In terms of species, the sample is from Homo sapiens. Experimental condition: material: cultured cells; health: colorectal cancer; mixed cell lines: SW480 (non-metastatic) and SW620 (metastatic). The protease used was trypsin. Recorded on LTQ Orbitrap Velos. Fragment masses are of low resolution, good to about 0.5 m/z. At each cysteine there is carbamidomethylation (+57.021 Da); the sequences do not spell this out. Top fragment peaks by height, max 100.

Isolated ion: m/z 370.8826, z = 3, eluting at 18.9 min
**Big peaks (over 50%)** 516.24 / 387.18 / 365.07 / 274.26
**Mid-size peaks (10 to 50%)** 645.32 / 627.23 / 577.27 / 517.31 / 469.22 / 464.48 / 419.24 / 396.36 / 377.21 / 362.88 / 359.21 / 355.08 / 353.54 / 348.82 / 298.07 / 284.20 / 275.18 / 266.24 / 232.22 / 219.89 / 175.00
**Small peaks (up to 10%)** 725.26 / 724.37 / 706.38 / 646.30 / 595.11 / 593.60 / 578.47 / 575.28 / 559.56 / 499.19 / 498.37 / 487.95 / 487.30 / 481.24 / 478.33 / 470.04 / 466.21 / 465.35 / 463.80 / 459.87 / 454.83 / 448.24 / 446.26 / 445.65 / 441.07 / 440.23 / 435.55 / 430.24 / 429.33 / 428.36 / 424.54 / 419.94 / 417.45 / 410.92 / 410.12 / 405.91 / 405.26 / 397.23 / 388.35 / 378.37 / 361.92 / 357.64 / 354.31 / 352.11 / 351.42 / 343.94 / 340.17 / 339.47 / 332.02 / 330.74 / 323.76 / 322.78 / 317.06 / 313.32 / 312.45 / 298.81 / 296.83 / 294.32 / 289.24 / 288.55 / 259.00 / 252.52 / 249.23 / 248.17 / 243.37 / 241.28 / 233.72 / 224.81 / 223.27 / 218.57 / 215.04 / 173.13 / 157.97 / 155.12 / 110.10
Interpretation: HKSIEEIVR
Estimated probability: 0.99
Modifications: none
Molecular formula: C48H83N15O15
Precursor error: +6.0 ppm
Matched intensity: 52%
Backbone bonds with an ion: 6 of 8
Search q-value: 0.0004
Taxon: Homo sapiens
Neutral mass: 1109.626 Da
Peak assignments:
prec-H2O+++ 365.07
y4 516.24
y3 387.18
y2 274.26
b2 266.24
b6++ 362.88
y1 175.00
y4 isotope 517.31
b7++ 419.24
b5++ 298.07
b5-H2O 577.27
y5 645.32
b8++ 469.22
y3 isotope 388.35
b6 724.37
b4 466.21
y5 isotope 646.30
b6 isotope 725.26